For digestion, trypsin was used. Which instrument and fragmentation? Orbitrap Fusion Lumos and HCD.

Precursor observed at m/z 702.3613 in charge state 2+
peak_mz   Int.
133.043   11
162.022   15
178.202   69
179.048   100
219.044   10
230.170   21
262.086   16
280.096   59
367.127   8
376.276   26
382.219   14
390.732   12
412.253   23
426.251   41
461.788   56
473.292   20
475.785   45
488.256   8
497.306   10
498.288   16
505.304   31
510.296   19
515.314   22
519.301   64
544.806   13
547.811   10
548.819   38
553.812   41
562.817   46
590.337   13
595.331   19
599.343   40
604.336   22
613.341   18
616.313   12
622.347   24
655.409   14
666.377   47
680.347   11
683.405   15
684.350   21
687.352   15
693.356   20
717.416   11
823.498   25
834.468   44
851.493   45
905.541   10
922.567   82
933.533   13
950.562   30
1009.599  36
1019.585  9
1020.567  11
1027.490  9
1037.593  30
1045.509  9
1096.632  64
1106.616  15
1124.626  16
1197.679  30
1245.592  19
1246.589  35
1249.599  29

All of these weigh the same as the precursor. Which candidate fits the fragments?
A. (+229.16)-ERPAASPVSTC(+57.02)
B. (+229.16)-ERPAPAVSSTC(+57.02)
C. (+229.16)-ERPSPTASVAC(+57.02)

B; (+229.16)-ERPAPAVSSTC(+57.02). Matched ions (b and y): 11 for A, 16 for B and 4 for C.

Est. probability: 99%
Annotated peaks: 133.043 -> C(cam) immonium, 179.048 -> y1, 230.170 -> whole tag, 262.086 -> y2-H2O, 280.096 -> y2, 367.127 -> y3, 382.219 -> b5-NH3++, 390.732 -> b5++, 426.251 -> b6++, 475.785 -> b7++, 497.306 -> b2-H2O, 498.288 -> b2-NH3, 510.296 -> b8-H2O++, 515.314 -> b2, 519.301 -> b8++, 553.812 -> b9-H2O++, 562.817 -> b9++, 604.336 -> b10-H2O++, 613.341 -> b10++, 655.409 -> a4, 666.377 -> b4-NH3, 683.405 -> b4, 693.356 -> prec-H2O++, 823.498 -> a6, 834.468 -> b6-NH3, 851.493 -> b6, 922.567 -> a7, 933.533 -> b7-NH3, 950.562 -> b7, 1009.599 -> a8, 1019.585 -> b8-H2O, 1020.567 -> b8-NH3, 1027.490 -> y10-H2O, 1037.593 -> b8, 1045.509 -> y10, 1096.632 -> a9, 1106.616 -> b9-H2O, 1124.626 -> b9